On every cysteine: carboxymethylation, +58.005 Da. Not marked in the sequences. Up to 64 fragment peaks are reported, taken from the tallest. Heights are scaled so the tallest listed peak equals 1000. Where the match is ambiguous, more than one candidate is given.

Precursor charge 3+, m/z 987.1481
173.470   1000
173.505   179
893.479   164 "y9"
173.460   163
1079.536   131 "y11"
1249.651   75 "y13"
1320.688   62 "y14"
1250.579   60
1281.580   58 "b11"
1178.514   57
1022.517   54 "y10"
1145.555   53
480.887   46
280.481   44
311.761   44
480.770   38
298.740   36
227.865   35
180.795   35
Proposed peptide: ENMVYQFQVAAMNIAGLGEPSAVSASFK
Estimated confidence: 60%

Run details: Organism(s): Sus scrofa. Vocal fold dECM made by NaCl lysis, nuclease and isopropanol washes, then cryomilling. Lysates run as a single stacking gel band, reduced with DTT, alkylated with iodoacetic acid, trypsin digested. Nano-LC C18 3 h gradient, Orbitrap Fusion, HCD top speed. Conditions of this sample: material: vocal fold; treatment: native (not decellularized). Proteolysis was carried out with trypsin. The peptides were measured on Orbitrap Fusion.